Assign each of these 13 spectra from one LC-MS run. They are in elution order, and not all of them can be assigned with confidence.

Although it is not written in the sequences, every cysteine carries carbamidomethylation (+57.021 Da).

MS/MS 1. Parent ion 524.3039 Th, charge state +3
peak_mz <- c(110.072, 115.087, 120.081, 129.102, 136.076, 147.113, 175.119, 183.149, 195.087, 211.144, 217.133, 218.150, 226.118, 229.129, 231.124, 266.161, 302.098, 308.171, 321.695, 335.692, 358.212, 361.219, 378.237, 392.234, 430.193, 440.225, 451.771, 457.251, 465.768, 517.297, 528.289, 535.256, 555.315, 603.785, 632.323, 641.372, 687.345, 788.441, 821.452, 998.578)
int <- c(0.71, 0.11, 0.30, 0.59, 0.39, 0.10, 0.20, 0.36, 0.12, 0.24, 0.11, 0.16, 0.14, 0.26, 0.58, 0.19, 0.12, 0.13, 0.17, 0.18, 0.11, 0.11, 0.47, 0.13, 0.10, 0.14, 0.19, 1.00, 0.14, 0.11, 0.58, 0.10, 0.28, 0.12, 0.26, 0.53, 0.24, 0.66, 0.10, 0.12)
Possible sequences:
  LGHKHPLFLAPQGR (confidence 99%)
Modifications: none; Cleavages seen: 8 of 13; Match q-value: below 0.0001; Taxon: Aliivibrio salmonicida; Residues whose order the peaks leave open: L1-H3, K4-H5, P11-G13
Peak identities: 110.072: immonium H | 120.081: immonium F | 175.119: y1 | 183.149: int(PL-CO) | 195.087: int(GH) | 211.144: int(PL) | 226.118: int(PQ) | 229.129: y4 2+ | 266.161: int(HK) | 308.171: b3 | 335.692: b6 2+ | 358.212: int(PLF) | 392.234: b7 2+ | 440.225: y4-NH3 | 457.251: y4 | 465.768: b8 2+ | 528.289: y5 | 555.315: b5-H2O | 641.372: y6 | 788.441: y7 | 998.578: y9

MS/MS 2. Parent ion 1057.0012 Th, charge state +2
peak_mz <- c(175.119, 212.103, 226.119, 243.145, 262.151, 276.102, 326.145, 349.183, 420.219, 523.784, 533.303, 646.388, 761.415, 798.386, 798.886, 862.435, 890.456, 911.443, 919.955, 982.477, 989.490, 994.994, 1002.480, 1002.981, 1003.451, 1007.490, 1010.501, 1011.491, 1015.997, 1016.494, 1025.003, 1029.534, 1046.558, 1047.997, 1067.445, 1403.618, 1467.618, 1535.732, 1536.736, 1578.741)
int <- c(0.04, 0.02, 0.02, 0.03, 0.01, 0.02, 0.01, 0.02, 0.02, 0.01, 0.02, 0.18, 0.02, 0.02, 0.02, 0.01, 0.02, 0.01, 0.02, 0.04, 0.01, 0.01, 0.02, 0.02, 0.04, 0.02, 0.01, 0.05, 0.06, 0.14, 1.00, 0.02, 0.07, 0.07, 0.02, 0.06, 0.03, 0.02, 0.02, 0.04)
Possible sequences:
  M[Oxidation]QNKPSSYDREDLLASSR (confidence 99%)
Modifications: oxidation on M1; Cleavages seen: 12 of 17; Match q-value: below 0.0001; Taxon: Aliivibrio salmonicida; Residues whose order the peaks leave open: M1-Q2, P5-D9
Peak identities: 175.119: y1 | 212.103: b2-CH4SO | 262.151: y2 | 276.102: b2 | 326.145: b3-CH4SO | 349.183: y3 | 420.219: y4 | 523.784: y9 2+ | 533.303: y5 | 646.388: y6 | 761.415: y7 | 798.386: y14 2+ | 798.886: y14 2+ 13C | 862.435: y15 2+ | 890.456: y8 | 1003.451: b9-CH4SO | 1025.003: parent-CH4SO 2+ | 1029.534: y9-NH3 | 1046.558: y9 | 1047.997: parent-H2O 2+ | 1067.445: b9 | 1403.618: b12-CH4SO | 1467.618: b12 | 1578.741: y14-NH3

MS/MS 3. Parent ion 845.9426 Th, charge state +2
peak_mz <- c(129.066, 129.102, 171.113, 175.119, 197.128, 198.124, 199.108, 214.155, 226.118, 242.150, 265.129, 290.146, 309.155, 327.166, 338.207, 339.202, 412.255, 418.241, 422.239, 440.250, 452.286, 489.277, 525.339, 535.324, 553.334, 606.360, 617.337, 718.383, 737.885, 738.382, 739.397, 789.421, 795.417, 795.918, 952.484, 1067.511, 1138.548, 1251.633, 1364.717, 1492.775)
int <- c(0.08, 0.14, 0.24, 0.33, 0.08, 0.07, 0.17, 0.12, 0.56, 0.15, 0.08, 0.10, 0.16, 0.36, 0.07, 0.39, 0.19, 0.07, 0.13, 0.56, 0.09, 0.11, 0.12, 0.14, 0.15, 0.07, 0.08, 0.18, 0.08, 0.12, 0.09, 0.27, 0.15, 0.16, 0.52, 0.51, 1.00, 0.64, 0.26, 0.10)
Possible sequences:
  TPQLLADYATQAKDR (confidence 99%)
Modifications: none; Cleavages seen: 14 of 14; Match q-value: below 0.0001; Taxon: Aliivibrio salmonicida; Residues whose order the peaks leave open: none
Peak identities: 171.113: a2 | 175.119: y1 | 198.124: int(PQ-CO) | 199.108: b2 | 214.155: int(QL-CO) | 226.118: int(PQ) | 242.150: int(QL) | 290.146: y2 | 309.155: b3-H2O | 327.166: b3 | 339.202: int(PQL) | 412.255: a4 | 418.241: y3 | 422.239: b4-H2O | 440.250: b4 | 452.286: int(PQLL) | 489.277: y4 | 525.339: a5 | 535.324: b5-H2O | 553.334: b5 | 606.360: b6-H2O | 617.337: y5 | 718.383: y6 | 737.885: y13-H2O 2+ | 738.382: y13-NH3 2+ | 739.397: b7 | 789.421: y7 | 795.417: y14 2+ | 795.918: y14 2+ 13C | 952.484: y8 | 1067.511: y9 | 1138.548: y10 | 1251.633: y11 | 1364.717: y12 | 1492.775: y13

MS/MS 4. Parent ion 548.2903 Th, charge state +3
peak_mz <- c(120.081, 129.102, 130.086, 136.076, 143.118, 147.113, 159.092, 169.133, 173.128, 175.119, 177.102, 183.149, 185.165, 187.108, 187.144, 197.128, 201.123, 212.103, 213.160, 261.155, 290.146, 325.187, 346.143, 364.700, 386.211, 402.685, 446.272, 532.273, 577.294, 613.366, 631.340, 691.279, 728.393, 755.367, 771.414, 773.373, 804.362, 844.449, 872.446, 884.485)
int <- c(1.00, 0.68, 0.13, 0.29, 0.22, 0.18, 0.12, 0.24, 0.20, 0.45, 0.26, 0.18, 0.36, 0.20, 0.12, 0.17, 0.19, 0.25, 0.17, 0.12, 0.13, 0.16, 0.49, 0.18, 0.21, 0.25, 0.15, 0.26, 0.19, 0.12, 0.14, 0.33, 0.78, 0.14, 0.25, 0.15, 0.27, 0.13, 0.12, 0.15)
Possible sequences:
  GTLDRETVPNLWNK (confidence 90%)
Modifications: none; Cleavages seen: 4 of 13; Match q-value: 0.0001; Taxon: Aliivibrio salmonicida; Residues whose order the peaks leave open: G1-T7, P9-W12
Peak identities: 129.102: y1-H2O | 130.086: y1-NH3 | 147.113: y1 | 159.092: immonium W | 261.155: y2 | 386.211: y6 2+ | 755.367: b7-H2O | 771.414: y6 | 773.373: b7 | 844.449: a8 | 872.446: b8

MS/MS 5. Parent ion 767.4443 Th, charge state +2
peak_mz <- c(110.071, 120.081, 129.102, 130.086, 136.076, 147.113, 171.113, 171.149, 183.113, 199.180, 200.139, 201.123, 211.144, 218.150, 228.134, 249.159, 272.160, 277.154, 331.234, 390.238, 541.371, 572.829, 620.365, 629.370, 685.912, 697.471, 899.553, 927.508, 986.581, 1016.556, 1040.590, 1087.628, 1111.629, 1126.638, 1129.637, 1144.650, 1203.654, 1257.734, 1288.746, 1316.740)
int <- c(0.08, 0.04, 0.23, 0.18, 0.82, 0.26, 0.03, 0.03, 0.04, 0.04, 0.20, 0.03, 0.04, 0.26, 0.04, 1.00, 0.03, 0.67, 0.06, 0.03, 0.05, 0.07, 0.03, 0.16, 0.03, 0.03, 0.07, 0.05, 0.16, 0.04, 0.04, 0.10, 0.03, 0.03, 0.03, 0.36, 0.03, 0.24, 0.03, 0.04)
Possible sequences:
  YLLGTSMARPIIAK (confidence 99%)
Modifications: none; Cleavages seen: 11 of 13; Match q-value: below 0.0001; Taxon: Aliivibrio salmonicida; Residues whose order the peaks leave open: M7-A8, P10-I11
Peak identities: 129.102: y1-H2O | 130.086: y1-NH3 | 136.076: immonium Y | 147.113: y1 | 171.113: int(LG) | 200.139: y2-H2O | 201.123: y2-NH3 | 211.144: int(PI) | 218.150: y2 | 249.159: a2 | 272.160: int(LGT) | 277.154: b2 | 331.234: y3 | 390.238: b3 | 541.371: y5 | 572.829: y11 2+ | 620.365: y12-H2O 2+ | 629.370: y12 2+ | 685.912: y13 2+ | 697.471: y6 | 899.553: y8 | 986.581: y9 | 1087.628: y10 | 1126.638: y11-H2O | 1144.650: y11 | 1203.654: b11 | 1257.734: y12 | 1288.746: a12 | 1316.740: b12

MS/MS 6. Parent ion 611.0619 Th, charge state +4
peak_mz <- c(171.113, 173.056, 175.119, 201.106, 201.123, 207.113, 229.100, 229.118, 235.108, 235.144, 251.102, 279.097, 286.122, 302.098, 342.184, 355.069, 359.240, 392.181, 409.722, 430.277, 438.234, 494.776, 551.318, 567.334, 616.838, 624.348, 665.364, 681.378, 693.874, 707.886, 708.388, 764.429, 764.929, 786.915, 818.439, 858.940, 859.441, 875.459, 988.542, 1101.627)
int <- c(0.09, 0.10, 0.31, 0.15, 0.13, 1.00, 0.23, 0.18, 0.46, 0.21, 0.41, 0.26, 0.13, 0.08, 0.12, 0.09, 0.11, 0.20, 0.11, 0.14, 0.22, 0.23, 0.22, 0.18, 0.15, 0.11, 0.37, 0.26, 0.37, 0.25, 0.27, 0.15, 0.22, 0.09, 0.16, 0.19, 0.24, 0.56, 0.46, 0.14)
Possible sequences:
  AYIDYVGSWGPMILGHNHAAIR (confidence 99%)
Modifications: none; Cleavages seen: 15 of 21; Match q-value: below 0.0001; Taxon: Aliivibrio salmonicida; Residues whose order the peaks leave open: A1-Y2, I3-V6, G7-S8, A20-I21
Peak identities: 171.113: int(LG) | 175.119: y1 | 201.106: int(PM-CO) | 201.123: int(ID-CO) | 207.113: a2 | 229.100: int(PM) | 229.118: int(ID) | 235.108: b2 | 251.102: int(DY-CO) | 279.097: int(DY) | 286.122: int(GPM) | 342.184: int(PMI) | 359.240: y3 | 392.181: int(YID) | 409.722: y7 2+ | 430.277: y4 | 438.234: y8 2+ | 494.776: y9 2+ | 551.318: y10 2+ | 567.334: y5 | 616.838: y11 2+ | 665.364: y12 2+ | 681.378: y6 | 693.874: y13 2+ | 786.915: y14 2+ | 818.439: y7 | 858.940: y16 2+ | 859.441: y16 2+ 13C | 875.459: y8 | 988.542: y9 | 1101.627: y10

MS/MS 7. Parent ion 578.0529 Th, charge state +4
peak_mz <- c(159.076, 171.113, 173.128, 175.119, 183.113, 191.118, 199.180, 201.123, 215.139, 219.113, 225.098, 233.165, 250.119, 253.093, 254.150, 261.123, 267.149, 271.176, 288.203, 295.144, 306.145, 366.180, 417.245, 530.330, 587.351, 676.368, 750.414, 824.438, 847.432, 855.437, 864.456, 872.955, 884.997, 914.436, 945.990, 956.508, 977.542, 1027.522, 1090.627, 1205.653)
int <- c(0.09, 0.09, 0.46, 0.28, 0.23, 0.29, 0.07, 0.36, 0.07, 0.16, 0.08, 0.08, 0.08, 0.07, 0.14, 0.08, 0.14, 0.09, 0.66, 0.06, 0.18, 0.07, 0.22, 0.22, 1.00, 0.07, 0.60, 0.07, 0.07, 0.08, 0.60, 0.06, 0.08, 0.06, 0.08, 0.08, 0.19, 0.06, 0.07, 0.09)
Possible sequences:
  LSAFFADHSKDILNYGLEIR (confidence 99%)
Modifications: none; Cleavages seen: 12 of 19; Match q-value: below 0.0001; Taxon: Aliivibrio salmonicida; Residues whose order the peaks leave open: L1-S2, A3-F4, F5-K10
Peak identities: 159.076: int(SA) | 171.113: int(GL) | 173.128: a2 | 175.119: y1 | 183.113: b2-H2O | 191.118: int(AF-CO) | 201.123: b2 | 219.113: int(AF) | 225.098: int(HS) | 253.093: int(DH) | 254.150: b3-H2O | 267.149: int(FF-CO) | 271.176: y2-NH3 | 288.203: y2 | 295.144: int(FF) | 306.145: int(SAF) | 366.180: int(AFF) | 417.245: y3 | 530.330: y4 | 587.351: y5 | 750.414: y6 | 847.432: y7-NH3 | 864.456: y7 | 945.990: y16 2+ | 977.542: y8 | 1090.627: y9 | 1205.653: y10

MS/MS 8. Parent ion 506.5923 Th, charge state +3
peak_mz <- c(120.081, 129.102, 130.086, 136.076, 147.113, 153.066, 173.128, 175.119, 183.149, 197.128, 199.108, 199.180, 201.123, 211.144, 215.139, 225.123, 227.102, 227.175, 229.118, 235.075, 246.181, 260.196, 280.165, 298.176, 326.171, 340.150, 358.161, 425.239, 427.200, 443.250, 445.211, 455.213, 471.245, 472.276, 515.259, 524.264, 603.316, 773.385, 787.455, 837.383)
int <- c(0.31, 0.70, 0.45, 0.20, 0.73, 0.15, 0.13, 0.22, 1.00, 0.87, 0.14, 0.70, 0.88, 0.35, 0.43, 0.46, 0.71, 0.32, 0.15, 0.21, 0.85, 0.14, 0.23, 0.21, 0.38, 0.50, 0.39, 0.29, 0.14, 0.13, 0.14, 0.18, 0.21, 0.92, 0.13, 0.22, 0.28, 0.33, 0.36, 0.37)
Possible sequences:
  ELDIPLSM[Oxidation]MPEVK (confidence 95%)
Modifications: oxidation on M8; Cleavages seen: 7 of 12; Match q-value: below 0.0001; Taxon: Aliivibrio salmonicida; Residues whose order the peaks leave open: E1-D3, P5-L6, S7-M8, P10-E11
Peak identities: 129.102: y1-H2O | 130.086: y1-NH3 | 147.113: y1 | 215.139: a2 | 225.123: b2-H2O | 246.181: y2 | 280.165: int(PLS-H2O) | 298.176: int(PLS) | 326.171: int(DIP) | 340.150: b3-H2O | 358.161: b3 | 443.250: a4 | 445.211: int(PLSM[Oxidation]) | 471.245: b4 | 472.276: y4 | 515.259: y9-H2O 2+ | 524.264: y9 2+ | 603.316: y5 | 773.385: y7-CH4SO | 837.383: y7

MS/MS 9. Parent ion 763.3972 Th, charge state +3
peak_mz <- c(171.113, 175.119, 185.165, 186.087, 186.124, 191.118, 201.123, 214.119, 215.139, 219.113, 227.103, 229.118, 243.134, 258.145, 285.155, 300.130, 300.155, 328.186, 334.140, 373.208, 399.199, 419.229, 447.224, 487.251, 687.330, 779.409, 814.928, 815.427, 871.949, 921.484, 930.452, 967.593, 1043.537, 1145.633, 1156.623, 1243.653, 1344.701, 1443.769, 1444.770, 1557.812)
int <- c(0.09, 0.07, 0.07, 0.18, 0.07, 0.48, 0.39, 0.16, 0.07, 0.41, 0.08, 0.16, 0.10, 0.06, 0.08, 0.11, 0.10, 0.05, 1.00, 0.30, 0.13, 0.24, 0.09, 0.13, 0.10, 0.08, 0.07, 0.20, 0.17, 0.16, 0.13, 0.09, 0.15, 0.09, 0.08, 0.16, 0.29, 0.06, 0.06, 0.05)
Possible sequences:
  FADIVNANVTSLLDKAENPEK (confidence 99%)
Modifications: none; Cleavages seen: 16 of 20; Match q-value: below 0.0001; Taxon: Aliivibrio salmonicida; Residues whose order the peaks leave open: F1-A2, A16-E17, P19-K21
Peak identities: 186.087: int(NA) | 186.124: int(VN-CO) | 191.118: a2 | 201.123: int(VT) | 214.119: int(VN) | 219.113: b2 | 227.103: int(PE) | 229.118: int(DI) | 258.145: y2-H2O | 285.155: int(VNA) | 300.130: int(NAN) | 300.155: int(ADI) | 328.186: int(DIV) | 334.140: b3 | 373.208: y3 | 399.199: int(VNAN) | 419.229: a4 | 447.224: b4 | 487.251: y4 | 687.330: y6 | 779.409: y14 2+ | 814.928: y15 2+ | 815.427: y7 | 871.949: y16 2+ | 921.484: y17 2+ | 930.452: y8 | 1043.537: y9 | 1156.623: y10 | 1243.653: y11 | 1344.701: y12 | 1443.769: y13 | 1444.770: y13 13C | 1557.812: y14

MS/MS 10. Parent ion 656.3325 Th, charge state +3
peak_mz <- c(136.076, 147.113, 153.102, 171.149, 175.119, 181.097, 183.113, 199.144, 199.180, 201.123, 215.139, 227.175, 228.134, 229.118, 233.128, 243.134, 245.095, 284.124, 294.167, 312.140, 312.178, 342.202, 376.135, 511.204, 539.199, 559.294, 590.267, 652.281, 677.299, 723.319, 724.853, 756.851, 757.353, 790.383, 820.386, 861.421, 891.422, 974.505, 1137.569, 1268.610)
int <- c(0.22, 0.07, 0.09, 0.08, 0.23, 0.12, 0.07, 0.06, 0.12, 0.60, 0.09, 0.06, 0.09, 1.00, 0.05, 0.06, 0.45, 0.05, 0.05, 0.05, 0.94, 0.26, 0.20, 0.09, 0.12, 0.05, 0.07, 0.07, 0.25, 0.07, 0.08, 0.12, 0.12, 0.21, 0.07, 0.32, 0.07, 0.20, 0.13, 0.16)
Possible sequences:
  VEILPM[Oxidation]MYLALSYDHR (confidence 95%)
  VEILPMM[Oxidation]YLALSYDHR (confidence 5%)
Modifications: oxidation on M6; Cleavages seen: 12 of 15; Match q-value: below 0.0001; Taxon: Aliivibrio salmonicida; Residues whose order the peaks leave open: V1-E2, P5-M6, Y13-D14
Peak identities for the first candidate: 136.076: immonium Y | 175.119: y1 | 199.180: int(IL-CO) | 201.123: a2 | 215.139: int(EI-CO) | 227.175: int(IL) | 229.118: b2 | 243.134: int(EI) | 245.095: int(PM[Oxidation]) | 294.167: y2-H2O | 312.178: y2 | 342.202: b3 | 376.135: int(PM[Oxidation]M) | 539.199: int(PM[Oxidation]MY) | 590.267: y4 | 652.281: int(PM[Oxidation]MYL) | 677.299: y5 | 723.319: int(PM[Oxidation]MYLA) | 724.853: y12-CH4SO 2+ | 756.851: y12 2+ | 757.353: y12 2+ 13C | 790.383: y6 | 861.421: y7 | 974.505: y8 | 1137.569: y9 | 1268.610: y10

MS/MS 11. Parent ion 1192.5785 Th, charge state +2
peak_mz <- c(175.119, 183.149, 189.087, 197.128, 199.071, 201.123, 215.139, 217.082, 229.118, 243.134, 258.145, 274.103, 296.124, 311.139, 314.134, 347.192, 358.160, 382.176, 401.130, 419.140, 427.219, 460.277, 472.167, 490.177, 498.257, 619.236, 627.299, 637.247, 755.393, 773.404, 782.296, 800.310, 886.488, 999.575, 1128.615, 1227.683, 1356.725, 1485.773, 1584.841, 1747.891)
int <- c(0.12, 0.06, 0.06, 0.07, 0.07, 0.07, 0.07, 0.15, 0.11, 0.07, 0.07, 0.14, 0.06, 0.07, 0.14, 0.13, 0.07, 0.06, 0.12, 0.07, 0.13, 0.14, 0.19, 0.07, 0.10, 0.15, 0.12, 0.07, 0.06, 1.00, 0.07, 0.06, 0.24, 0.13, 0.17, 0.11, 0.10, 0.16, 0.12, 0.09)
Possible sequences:
  SESDAFYVEEVELLPSELAEK (confidence 99%)
Modifications: none; Cleavages seen: 14 of 20; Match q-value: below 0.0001; Taxon: Aliivibrio salmonicida; Residues whose order the peaks leave open: S1-E2, S3-D4, P15-E17, A19-K21
Peak identities: 189.087: a2 | 199.071: b2-H2O | 201.123: int(VE-CO) | 215.139: int(EL-CO) | 217.082: b2 | 229.118: int(VE) | 243.134: int(EL) | 258.145: y2-H2O | 274.103: int(SDA) | 296.124: int(PSE-H2O) | 311.139: int(FY) | 314.134: int(PSE) | 347.192: y3 | 358.160: int(VEE) | 382.176: int(AFY) | 401.130: b4-H2O | 419.140: b4 | 427.219: int(LPSE) | 460.277: y4 | 472.167: b5-H2O | 490.177: b5 | 498.257: int(PSELA) | 619.236: b6-H2O | 627.299: int(PSELAE) | 637.247: b6 | 755.393: y7-H2O | 773.404: y7 | 782.296: b7-H2O | 800.310: b7 | 886.488: y8 | 999.575: y9 | 1128.615: y10 | 1227.683: y11 | 1356.725: y12 | 1485.773: y13 | 1584.841: y14 | 1747.891: y15

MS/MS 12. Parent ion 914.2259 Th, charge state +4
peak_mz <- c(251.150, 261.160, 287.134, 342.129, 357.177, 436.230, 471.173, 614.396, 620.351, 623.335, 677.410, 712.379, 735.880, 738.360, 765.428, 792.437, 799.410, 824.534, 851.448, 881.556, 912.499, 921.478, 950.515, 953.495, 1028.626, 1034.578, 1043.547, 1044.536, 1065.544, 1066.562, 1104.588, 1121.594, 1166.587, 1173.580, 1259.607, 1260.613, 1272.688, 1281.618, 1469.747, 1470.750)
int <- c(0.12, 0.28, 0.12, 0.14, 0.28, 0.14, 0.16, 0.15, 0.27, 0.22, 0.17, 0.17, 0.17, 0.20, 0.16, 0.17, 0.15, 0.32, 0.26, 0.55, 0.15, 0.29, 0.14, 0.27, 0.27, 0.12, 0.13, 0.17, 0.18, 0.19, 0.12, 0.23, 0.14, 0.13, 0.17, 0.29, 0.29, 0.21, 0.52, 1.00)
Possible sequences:
  SLGHAFVSPGIIDATNVAELPDEEYFGPLLQVVR (confidence 60%)
Peak identities: 287.134: int(ATN) | 342.129: int(PDE) | 471.173: int(PDEE) | 614.396: y5 | 712.379: b7 | 799.410: b8 | 824.534: y7 | 881.556: y8 | 1028.626: y9 | 1066.562: b11

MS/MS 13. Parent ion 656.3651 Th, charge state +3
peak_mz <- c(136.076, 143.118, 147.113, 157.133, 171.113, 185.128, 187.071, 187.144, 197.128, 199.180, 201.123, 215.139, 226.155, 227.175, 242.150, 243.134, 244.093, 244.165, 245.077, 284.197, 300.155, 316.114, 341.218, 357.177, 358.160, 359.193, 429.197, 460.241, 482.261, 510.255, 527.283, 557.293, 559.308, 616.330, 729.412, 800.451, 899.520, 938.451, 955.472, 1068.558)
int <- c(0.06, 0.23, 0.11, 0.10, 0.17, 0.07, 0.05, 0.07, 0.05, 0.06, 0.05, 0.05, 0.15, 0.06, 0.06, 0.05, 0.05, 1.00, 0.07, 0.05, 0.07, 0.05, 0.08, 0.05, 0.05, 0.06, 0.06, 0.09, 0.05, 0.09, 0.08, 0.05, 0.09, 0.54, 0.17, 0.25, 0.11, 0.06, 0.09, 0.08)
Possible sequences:
  GLENLLADELVALGVTDPK (confidence 99%)
Modifications: none; Cleavages seen: 13 of 18; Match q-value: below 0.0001; Taxon: Aliivibrio salmonicida; Residues whose order the peaks leave open: G1-L2, N4-L5, L6-E9
Peak identities: 143.118: a2 | 147.113: y1 | 157.133: int(LA-CO) | 171.113: b2 | 185.128: int(LA) | 187.071: int(AD) | 199.180: int(LL-CO) | 201.123: int(VT) | 215.139: int(LE-CO) | 226.155: y2-H2O | 227.175: int(LL) | 242.150: int(ALG) | 243.134: int(LE) | 244.093: int(EN) | 244.165: y2 | 245.077: int(DE) | 284.197: int(LVA) | 300.155: b3 | 316.114: int(ADE) | 341.218: int(NLL) | 357.177: int(LEN) | 358.160: int(DEL) | 359.193: y3 | 429.197: int(LADE) | 460.241: y4 | 510.255: b5-NH3 | 527.283: b5 | 559.308: y5 | 616.330: y6 | 729.412: y7 | 800.451: y8 | 899.520: y9 | 938.451: b9-NH3 | 955.472: b9 | 1068.558: b10

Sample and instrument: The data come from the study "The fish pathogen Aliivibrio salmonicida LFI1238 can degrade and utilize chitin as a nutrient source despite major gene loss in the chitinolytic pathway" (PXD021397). The origin of the sample is Aliivibrio salmonicida LFI1238. The sample: strain: LFI1238; medium: minimal medium with 1% beta-chitin as sole carbon source; time: mid-exponential phase. The digest was prepared with trypsin. The peptide ions were fragmented by HCD; the mass spectrometer was Q Exactive.